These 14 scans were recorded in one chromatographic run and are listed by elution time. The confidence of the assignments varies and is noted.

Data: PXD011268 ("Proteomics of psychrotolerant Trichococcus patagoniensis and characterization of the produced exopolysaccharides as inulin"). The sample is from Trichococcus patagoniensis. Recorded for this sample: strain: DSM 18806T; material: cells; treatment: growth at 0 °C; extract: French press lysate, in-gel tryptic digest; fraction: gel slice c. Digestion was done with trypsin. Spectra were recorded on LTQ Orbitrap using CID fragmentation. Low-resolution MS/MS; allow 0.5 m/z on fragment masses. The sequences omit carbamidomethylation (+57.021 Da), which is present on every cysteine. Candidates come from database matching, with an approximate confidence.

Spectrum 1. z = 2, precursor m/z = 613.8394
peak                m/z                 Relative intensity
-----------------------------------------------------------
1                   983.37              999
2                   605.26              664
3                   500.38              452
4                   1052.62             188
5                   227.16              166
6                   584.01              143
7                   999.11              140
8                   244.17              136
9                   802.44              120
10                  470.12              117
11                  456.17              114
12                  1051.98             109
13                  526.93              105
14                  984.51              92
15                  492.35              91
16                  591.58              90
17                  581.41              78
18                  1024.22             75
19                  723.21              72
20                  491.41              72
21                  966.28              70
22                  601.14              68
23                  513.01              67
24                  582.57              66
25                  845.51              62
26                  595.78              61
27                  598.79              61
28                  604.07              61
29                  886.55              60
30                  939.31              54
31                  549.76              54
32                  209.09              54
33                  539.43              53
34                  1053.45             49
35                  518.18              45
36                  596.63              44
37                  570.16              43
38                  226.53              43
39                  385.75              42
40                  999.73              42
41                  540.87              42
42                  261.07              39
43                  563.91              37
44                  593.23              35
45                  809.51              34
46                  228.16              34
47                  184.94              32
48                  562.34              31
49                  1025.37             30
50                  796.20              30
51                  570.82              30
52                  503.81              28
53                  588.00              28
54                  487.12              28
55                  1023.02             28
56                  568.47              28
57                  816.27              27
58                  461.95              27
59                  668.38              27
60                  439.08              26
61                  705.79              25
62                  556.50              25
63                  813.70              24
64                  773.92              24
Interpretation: SRPYIANHLR (prob. 0.90)
Modifications: none | Calculated monoisotopic mass: 1225.6680 Da | Protein: Chromosome segregation DNA-binding protein (C8U37_11311, A0A2T5IIF8) | Observed mass: 1225.664 Da | Order not fixed by the main ion series: S1-R2, Y4-A6, H8-L9
Labelled peaks:
m/z 227.16: b(2)-NH3
m/z 244.17: b(2)
m/z 492.35: y(8)++
m/z 526.93: b(9)++
m/z 539.43: y(4)
m/z 605.26: precursor-H2O++
m/z 802.44: b(7)
m/z 886.55: y(7)
m/z 983.37: y(8)
m/z 984.51: y(8) M+1
m/z 1052.62: b(9)
m/z 1053.45: b(9) M+1

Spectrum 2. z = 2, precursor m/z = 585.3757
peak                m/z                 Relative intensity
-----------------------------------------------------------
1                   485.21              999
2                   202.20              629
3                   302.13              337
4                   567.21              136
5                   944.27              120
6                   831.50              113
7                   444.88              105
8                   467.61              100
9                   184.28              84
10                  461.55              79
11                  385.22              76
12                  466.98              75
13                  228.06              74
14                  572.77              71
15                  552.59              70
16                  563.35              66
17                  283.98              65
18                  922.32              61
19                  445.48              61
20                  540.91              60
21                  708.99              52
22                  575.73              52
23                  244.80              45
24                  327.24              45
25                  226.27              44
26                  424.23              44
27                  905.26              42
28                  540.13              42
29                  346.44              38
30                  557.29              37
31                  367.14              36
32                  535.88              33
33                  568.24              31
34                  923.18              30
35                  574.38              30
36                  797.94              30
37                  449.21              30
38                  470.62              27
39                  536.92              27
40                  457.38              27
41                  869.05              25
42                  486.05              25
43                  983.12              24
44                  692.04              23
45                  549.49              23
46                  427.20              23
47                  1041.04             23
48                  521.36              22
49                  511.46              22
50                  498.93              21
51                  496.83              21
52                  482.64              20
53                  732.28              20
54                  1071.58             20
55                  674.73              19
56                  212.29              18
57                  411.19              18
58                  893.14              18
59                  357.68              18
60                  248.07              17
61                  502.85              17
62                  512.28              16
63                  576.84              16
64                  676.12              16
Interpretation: PKIKIENVTK (prob. 0.60)
Observed mass: 1168.737 Da
Labelled peaks:
m/z 248.07: y(2)
m/z 449.21: b(4)-H2O
m/z 563.35: b(5)-NH3
m/z 831.50: y(7)
m/z 922.32: b(8)
m/z 923.18: b(8) M+1
m/z 944.27: y(8)

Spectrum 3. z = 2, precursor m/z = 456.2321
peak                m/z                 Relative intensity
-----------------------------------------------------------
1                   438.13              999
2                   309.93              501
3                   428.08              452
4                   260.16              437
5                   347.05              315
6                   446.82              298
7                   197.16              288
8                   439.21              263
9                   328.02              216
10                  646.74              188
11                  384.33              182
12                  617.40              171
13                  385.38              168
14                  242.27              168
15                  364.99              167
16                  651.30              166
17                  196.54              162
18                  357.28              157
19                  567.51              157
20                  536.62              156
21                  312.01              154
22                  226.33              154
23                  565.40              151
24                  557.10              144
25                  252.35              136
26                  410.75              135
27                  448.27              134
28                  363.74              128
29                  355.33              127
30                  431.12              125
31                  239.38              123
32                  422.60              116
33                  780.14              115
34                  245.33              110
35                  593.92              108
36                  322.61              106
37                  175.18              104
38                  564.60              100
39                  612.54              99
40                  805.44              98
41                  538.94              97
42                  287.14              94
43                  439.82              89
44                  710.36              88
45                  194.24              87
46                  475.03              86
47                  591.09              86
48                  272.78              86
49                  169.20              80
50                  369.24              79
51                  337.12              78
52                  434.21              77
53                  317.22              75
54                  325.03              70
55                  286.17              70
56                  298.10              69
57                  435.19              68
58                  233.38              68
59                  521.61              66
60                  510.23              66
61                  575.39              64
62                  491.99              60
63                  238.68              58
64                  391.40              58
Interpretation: not identified
Observed mass: 910.450 Da

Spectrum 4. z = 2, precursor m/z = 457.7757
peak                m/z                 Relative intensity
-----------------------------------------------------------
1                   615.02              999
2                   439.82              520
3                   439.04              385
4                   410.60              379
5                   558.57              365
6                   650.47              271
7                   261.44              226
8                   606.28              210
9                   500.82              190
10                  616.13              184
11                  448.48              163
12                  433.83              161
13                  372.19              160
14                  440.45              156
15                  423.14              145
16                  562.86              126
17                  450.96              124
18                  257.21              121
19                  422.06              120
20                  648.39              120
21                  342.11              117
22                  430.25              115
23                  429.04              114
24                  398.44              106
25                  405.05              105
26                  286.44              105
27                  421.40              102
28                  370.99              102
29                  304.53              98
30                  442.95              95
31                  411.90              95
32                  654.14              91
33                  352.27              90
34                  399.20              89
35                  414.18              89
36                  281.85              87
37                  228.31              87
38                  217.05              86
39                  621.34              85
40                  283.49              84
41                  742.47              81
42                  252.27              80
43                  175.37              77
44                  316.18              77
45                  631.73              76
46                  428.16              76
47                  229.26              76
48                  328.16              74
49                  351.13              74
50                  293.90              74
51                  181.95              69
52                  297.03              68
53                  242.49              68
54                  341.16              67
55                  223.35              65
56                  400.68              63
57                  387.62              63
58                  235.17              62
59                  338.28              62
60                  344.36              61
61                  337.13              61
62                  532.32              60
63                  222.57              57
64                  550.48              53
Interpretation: not identified
Observed mass: 913.537 Da

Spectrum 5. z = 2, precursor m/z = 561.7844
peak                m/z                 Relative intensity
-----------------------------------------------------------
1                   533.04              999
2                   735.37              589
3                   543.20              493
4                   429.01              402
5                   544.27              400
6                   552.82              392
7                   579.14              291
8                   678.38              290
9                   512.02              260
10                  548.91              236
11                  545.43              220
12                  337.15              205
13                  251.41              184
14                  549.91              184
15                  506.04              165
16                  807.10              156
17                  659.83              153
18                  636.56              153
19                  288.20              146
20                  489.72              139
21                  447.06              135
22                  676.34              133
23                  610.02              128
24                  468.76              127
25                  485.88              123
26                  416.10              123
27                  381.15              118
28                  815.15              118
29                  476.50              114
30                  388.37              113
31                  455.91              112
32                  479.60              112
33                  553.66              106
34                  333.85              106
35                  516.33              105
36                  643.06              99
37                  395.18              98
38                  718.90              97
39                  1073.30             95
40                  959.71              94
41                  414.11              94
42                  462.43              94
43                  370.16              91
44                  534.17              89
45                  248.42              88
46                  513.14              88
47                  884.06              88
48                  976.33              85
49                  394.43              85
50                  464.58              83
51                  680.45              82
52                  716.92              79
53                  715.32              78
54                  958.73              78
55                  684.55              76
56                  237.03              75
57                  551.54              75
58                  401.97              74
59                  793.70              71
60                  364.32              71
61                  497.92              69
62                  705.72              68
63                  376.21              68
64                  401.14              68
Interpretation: no reliable match
Observed mass: 1121.554 Da

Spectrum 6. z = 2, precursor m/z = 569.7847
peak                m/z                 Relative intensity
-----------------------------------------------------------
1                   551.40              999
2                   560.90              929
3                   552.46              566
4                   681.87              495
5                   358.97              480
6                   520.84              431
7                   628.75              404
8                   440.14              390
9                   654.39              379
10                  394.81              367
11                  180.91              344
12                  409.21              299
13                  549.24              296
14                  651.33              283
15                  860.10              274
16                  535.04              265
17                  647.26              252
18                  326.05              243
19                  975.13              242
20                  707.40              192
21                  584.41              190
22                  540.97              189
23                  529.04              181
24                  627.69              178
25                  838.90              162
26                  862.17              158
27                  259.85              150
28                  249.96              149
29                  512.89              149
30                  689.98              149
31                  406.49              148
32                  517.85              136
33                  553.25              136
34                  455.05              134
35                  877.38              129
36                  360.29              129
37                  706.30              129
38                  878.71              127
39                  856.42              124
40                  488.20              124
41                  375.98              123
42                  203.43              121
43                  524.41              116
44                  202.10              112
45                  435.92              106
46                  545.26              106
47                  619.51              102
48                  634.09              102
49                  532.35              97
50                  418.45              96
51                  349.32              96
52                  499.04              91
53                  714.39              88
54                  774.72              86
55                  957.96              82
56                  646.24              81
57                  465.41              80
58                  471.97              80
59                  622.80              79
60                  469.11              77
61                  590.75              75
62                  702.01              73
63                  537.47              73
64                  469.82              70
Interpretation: NM[Oxidation]QNFDLLK (prob. 0.35)
Observed mass: 1137.555 Da
Labelled peaks:
m/z 488.20: y(4)
m/z 512.89: y(8)++
m/z 560.90: precursor-H2O++
m/z 651.33: b(5)
m/z 877.38: y(7)

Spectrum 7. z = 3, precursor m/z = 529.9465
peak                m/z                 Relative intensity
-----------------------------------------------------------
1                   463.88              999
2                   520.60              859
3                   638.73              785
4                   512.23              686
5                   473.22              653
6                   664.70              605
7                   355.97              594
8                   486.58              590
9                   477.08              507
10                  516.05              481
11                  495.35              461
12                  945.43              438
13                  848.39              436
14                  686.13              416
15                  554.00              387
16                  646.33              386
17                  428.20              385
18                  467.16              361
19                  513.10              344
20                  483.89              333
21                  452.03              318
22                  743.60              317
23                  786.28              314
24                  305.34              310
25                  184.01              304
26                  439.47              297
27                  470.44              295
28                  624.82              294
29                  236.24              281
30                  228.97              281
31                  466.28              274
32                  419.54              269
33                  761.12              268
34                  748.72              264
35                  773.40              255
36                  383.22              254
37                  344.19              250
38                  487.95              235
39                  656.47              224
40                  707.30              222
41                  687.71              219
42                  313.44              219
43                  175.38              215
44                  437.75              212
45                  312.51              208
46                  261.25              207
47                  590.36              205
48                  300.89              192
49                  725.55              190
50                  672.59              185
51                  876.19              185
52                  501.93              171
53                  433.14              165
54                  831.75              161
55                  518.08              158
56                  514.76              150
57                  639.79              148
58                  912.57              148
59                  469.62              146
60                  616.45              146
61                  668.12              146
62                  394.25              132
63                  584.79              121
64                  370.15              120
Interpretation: not identified
Observed mass: 1586.818 Da

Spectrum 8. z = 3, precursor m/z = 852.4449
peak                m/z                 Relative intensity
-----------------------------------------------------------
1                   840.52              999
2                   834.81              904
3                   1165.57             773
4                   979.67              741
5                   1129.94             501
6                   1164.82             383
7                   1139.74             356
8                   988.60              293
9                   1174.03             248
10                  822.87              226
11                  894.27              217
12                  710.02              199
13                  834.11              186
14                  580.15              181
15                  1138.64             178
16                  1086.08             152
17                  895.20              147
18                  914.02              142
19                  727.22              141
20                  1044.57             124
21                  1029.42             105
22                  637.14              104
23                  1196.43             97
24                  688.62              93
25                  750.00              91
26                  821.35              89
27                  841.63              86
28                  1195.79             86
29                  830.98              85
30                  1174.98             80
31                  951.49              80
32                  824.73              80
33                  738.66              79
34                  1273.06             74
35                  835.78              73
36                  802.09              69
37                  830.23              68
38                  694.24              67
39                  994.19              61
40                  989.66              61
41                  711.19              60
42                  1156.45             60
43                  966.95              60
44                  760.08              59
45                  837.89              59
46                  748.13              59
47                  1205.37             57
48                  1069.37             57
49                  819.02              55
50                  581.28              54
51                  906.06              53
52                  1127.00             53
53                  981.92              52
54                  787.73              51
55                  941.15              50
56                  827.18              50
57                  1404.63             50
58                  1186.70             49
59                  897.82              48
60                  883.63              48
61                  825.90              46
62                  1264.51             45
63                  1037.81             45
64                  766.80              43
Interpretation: unassigned
Observed mass: 2554.313 Da

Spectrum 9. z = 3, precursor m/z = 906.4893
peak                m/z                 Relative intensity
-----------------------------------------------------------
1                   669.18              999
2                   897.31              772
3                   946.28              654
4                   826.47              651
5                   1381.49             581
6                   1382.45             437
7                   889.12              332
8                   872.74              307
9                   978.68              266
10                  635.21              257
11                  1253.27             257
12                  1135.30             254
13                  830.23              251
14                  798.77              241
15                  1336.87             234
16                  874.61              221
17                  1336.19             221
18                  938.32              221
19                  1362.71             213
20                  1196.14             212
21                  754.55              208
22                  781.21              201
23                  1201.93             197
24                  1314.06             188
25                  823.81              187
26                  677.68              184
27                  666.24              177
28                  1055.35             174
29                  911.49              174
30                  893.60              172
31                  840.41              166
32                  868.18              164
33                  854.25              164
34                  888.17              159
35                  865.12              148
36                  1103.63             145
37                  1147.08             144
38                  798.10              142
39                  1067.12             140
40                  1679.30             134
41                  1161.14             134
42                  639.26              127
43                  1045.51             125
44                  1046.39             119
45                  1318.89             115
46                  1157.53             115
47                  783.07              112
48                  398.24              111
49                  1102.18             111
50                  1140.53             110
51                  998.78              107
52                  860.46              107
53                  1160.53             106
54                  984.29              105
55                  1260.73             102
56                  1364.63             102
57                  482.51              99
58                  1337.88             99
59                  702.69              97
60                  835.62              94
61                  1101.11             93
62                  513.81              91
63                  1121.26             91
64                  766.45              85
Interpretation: no peptide assigned
Observed mass: 2716.446 Da

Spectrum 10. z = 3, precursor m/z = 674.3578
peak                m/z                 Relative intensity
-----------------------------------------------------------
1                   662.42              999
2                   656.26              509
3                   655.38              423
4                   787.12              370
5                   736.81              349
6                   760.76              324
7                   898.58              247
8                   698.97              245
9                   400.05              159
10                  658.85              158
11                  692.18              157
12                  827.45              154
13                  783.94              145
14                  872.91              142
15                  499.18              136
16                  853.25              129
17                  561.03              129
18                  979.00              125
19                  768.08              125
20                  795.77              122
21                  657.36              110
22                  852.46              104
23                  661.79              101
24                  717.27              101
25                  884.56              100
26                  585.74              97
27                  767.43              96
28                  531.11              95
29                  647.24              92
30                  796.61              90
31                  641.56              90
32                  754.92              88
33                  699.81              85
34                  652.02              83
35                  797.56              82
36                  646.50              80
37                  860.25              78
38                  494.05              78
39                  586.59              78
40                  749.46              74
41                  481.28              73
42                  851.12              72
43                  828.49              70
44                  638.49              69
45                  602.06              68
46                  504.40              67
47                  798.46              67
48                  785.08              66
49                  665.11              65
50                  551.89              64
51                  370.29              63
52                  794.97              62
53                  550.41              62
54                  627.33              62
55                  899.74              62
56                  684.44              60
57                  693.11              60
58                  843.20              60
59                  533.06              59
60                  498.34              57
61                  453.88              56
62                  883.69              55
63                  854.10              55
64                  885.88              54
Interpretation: unassigned
Observed mass: 2020.052 Da

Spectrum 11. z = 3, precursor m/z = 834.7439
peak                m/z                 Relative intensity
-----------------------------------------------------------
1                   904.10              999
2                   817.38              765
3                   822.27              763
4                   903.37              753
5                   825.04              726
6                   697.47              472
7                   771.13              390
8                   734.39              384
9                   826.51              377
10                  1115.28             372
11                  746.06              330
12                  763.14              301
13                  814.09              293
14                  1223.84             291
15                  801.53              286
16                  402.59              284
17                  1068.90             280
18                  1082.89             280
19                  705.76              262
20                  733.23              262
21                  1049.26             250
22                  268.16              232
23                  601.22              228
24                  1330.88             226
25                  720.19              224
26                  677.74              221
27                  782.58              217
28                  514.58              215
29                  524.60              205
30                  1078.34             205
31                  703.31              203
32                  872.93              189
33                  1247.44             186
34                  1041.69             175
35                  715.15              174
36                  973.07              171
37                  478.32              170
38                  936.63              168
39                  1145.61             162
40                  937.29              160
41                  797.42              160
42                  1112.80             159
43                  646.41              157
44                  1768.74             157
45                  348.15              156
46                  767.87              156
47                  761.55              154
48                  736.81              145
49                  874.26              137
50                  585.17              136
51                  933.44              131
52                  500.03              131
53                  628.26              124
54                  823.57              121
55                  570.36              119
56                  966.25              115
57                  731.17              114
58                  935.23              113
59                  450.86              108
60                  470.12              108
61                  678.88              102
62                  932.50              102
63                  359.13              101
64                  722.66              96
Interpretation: no reliable match
Observed mass: 2501.210 Da

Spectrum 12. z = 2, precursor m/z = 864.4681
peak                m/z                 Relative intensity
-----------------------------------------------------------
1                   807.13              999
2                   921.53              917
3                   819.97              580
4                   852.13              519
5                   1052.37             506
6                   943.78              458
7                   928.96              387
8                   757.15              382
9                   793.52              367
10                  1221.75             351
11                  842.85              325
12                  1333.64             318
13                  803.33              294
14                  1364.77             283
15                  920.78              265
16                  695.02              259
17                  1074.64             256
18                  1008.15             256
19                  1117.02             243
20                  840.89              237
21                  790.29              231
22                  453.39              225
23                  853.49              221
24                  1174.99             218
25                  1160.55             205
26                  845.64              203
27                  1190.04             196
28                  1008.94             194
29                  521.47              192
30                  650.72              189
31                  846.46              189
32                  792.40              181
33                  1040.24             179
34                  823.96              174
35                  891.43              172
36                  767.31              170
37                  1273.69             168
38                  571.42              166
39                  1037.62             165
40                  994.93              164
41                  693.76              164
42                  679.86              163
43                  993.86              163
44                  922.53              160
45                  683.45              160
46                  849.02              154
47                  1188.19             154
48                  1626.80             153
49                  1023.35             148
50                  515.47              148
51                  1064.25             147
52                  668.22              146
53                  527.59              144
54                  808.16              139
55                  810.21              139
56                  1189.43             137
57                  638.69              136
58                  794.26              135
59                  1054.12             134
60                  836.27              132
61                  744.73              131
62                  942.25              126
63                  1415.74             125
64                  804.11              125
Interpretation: not identified
Observed mass: 1726.922 Da

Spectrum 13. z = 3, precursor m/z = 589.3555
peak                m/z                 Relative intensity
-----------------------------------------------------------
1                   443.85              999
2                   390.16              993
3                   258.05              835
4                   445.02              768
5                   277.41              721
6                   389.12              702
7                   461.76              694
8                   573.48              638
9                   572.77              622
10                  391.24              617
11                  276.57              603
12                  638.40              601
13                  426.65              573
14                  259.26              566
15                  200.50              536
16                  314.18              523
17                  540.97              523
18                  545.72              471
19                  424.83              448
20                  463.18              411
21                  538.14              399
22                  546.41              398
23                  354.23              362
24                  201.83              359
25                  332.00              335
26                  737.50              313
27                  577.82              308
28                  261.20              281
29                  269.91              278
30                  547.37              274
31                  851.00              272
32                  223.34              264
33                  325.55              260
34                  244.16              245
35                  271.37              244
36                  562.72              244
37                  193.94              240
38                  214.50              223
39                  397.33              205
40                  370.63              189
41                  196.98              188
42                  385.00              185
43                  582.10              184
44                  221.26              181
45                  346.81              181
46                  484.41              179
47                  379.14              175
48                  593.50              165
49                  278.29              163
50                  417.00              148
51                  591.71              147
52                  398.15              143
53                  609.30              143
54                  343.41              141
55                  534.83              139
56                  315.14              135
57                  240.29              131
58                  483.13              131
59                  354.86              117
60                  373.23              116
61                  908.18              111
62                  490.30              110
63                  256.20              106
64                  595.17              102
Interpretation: unknown
Observed mass: 1765.045 Da

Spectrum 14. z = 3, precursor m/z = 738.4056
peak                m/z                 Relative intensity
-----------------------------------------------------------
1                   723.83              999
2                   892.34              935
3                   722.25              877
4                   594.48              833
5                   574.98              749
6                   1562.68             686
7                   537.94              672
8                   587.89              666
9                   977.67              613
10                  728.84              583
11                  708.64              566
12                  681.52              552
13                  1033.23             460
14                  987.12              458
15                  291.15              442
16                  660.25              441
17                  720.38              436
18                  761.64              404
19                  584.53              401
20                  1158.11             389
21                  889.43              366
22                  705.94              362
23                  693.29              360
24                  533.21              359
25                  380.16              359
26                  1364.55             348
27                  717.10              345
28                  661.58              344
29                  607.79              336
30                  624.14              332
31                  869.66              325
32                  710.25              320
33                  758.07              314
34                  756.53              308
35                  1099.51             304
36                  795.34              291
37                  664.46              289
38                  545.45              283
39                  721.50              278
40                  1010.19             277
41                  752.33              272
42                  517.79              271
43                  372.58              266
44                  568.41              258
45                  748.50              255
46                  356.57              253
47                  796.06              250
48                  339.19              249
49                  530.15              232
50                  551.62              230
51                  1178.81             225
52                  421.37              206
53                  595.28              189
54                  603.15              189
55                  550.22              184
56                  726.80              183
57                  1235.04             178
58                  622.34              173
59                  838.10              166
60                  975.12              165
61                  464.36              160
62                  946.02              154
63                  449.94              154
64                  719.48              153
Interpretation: unidentified
Observed mass: 2212.195 Da